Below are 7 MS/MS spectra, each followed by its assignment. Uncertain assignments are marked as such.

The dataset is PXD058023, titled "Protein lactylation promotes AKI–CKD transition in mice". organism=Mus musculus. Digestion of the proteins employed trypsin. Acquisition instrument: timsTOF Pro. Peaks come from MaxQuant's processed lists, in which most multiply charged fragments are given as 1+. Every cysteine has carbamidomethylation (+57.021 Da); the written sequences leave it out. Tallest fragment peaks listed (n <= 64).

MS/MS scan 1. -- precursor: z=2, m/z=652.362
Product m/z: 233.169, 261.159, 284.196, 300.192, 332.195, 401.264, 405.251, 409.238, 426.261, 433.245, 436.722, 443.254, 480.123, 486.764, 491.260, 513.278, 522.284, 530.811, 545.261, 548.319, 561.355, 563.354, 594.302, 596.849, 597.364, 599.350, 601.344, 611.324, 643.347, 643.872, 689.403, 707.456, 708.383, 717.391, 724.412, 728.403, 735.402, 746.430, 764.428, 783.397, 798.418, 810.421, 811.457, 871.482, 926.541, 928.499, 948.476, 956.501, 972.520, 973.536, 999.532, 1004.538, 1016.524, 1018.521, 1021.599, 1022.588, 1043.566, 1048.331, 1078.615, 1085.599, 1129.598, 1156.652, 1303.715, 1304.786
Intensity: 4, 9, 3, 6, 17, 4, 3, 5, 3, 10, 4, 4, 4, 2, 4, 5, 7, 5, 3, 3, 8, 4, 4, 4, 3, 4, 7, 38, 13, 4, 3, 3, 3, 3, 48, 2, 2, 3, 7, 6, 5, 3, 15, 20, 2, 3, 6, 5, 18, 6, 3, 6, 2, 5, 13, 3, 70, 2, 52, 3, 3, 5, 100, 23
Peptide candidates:
#1 FIATFIADHIR (prob. 99%)
PTMs: none
Elemental formula: C62H94N16O15
Neutral mass: 1302.709 Da
Labelled peaks: 233.169 = a2; 261.159 = b2; 332.195 = b3; 405.251 = a4; 433.245 = b4; 486.764 = y8 2+; 513.278 = y9-H2O 2+; 522.284 = y9 2+; 594.302 = y5-NH3; 611.324 = y5; 643.347 = parent-H2O 2+; 724.412 = y6; 746.430 = b7-H2O; 764.428 = b7; 871.482 = y7; 972.520 = y8; 1016.524 = b9; 1043.566 = y9; 1129.598 = b10; 1156.652 = y10; 1303.715 = parent

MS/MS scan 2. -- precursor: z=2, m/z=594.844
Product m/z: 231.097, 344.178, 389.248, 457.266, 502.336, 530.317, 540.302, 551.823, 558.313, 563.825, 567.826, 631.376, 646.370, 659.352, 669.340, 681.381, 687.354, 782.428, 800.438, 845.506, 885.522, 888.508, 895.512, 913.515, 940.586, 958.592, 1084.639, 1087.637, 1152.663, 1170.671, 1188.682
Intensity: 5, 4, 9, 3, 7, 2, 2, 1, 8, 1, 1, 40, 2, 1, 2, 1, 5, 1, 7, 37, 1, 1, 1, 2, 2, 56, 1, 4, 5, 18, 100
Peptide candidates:
#1 TELK[hydroxyisobutyryl]ELLTR (prob. 90%)
PTMs: hydroxyisobutyrylation on K4
Elemental formula: C52H93N13O18
Neutral mass: 1187.673 Da
Labelled peaks: 231.097 = b2; 344.178 = b3; 389.248 = y3; 457.266 = b7 2+; 502.336 = y4; 530.317 = a4; 540.302 = b4-H2O; 558.313 = b4; 631.376 = y5; 669.340 = b5-H2O; 687.354 = b5; 782.428 = b6-H2O; 800.438 = b6; 845.506 = y6; 885.522 = a7; 895.512 = b7-H2O; 913.515 = b7; 940.586 = y7-H2O; 958.592 = y7; 1087.637 = y8; 1188.682 = parent

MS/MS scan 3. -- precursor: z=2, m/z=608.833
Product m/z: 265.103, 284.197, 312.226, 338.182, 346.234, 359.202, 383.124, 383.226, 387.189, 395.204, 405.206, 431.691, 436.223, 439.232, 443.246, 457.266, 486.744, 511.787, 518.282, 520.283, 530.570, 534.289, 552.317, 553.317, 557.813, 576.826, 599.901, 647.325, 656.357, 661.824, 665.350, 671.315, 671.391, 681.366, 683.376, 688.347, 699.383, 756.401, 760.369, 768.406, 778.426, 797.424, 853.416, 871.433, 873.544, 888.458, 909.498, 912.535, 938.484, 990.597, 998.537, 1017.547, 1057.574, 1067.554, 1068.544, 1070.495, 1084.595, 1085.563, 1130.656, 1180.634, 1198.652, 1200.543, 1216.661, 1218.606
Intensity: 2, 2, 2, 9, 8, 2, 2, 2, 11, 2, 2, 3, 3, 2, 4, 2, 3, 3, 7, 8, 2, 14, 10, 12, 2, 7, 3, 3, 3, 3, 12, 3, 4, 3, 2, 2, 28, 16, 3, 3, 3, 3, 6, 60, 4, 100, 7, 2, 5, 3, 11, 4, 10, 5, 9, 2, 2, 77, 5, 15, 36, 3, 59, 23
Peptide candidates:
#1 SLHTLFGDK[hydroxyisobutyryl]L (prob. 90%)
PTMs: hydroxyisobutyrylation on K9
Elemental formula: C56H89N13O17
Neutral mass: 1215.651 Da
Labelled peaks: 338.182 = b3; 346.234 = y2; 387.189 = internal GDK[hydroxyisobutyryl]; 436.223 = b8 2+; 439.232 = b4; 443.246 = y3-H2O; 518.282 = y4; 552.317 = b5; 665.350 = y5; 671.391 = a6; 681.366 = b6-H2O; 699.383 = b6; 756.401 = b7; 778.426 = y6; 853.416 = b8-H2O; 871.433 = b8; 998.537 = y8-H2O; 1057.574 = a9; 1067.554 = b9-H2O; 1068.544 = b9-NH3; 1085.563 = b9; 1216.661 = parent

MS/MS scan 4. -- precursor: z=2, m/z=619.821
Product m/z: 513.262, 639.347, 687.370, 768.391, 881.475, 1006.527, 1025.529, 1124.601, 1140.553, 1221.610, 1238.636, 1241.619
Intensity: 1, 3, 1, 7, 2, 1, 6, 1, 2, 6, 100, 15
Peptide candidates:
#1 VNGSLETK[Lactyl]YR (prob. 35%)
#2 anything else (prob. 65%)
Neutral mass: 1237.627 Da
Labelled peaks: 639.347 = y4; 768.391 = y5; 881.475 = y6; 1025.529 = y8; 1238.636 = parent

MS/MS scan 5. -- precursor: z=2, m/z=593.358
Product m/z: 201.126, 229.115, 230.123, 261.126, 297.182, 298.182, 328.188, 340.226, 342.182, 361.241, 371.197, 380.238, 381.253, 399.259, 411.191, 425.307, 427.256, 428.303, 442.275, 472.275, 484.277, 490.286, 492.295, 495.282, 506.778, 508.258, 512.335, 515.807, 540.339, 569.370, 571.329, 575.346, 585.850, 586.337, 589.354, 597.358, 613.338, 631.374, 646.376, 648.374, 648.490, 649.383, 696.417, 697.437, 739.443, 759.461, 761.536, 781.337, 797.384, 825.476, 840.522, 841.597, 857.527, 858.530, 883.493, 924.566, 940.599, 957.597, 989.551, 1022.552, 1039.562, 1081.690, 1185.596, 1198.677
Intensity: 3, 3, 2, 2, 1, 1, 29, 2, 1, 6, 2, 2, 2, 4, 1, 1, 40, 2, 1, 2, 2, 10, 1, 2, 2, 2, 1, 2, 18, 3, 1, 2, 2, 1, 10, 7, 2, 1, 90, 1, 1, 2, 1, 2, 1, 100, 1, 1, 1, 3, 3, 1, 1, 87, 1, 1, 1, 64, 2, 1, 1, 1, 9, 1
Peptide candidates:
#1 DIVVLGVEK[hydroxyisobutyryl]K (prob. 80%)
#2 DIVVLGVEKK[hydroxyisobutyryl] (prob. 10%)
Same sequence; the site is what is uncertain.
Neutral mass: 1184.701 Da
Labelled peaks (first sequence): 201.126 = a2; 229.115 = b2; 328.188 = b3; 361.241 = y2; 380.238 = y6 2+; 399.259 = a4; 427.256 = b4; 472.275 = y3-H2O; 490.286 = y3; 540.339 = b5; 589.354 = y4; 597.358 = b6; 646.376 = y5; 696.417 = b7; 759.461 = y6; 825.476 = b8; 840.522 = y7-H2O; 858.530 = y7; 957.597 = y8

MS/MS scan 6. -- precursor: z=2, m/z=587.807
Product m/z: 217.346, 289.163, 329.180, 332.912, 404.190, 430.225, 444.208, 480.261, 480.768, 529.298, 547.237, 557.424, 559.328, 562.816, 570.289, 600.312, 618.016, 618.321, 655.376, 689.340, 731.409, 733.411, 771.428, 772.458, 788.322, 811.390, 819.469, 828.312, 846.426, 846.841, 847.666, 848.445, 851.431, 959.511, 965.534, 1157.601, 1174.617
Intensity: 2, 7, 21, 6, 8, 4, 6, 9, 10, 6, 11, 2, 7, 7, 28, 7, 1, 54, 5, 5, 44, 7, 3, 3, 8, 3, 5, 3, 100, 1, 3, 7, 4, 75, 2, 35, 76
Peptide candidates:
#1 SQLDLK[hydroxyisobutyryl]DNR (prob. 90%)
PTMs: hydroxyisobutyrylation on K6
Elemental formula: C48H83N15O19
Neutral mass: 1173.599 Da
Labelled peaks: 289.163 = y2; 329.180 = b3; 404.190 = y3; 444.208 = b4; 480.261 = y7 2+; 600.312 = y4-H2O; 618.321 = y4; 731.409 = y5; 771.428 = b6; 846.426 = y6; 959.511 = y7

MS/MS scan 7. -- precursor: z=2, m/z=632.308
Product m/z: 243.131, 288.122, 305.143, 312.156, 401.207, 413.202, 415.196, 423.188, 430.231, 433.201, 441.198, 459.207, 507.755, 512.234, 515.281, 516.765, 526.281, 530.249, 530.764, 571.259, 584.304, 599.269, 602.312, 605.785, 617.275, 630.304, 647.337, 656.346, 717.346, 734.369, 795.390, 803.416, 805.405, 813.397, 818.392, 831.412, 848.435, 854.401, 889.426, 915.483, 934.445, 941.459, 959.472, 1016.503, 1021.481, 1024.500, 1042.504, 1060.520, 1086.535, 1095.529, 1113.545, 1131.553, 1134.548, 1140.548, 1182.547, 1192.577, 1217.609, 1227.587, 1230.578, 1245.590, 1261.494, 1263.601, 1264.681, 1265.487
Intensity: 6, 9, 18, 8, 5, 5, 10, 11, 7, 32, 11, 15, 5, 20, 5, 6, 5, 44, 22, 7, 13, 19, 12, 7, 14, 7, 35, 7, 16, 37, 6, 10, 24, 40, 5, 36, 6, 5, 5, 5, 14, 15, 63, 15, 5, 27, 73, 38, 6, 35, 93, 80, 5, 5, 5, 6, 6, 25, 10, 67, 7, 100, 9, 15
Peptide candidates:
#1 ELSEASK[hydroxyisobutyryl]QTAN (prob. 90%)
PTMs: hydroxyisobutyrylation on K7
Elemental formula: C51H86N14O23
Neutral mass: 1262.601 Da
Labelled peaks: 243.131 = b2; 288.122 = y3-NH3; 305.143 = y3; 312.156 = b3-H2O; 415.196 = y4-H2O; 430.231 = internal SK[hydroxyisobutyryl]Q; 433.201 = y4; 441.198 = b4-H2O; 459.207 = b4; 512.234 = b5-H2O; 515.281 = internal K[hydroxyisobutyryl]QTA; 530.249 = b5; 530.764 = b9 2+; 599.269 = b6-H2O; 617.275 = b6; 630.304 = y5-NH3; 647.337 = y5; 717.346 = y6-NH3; 734.369 = y6; 803.416 = a7; 805.405 = y7; 813.397 = b7-H2O; 831.412 = b7; 934.445 = y8; 941.459 = b8-H2O; 959.472 = b8; 1021.481 = y9; 1042.504 = b9-H2O; 1060.520 = b9; 1113.545 = b10-H2O; 1131.553 = b10; 1134.548 = y10; 1263.601 = parent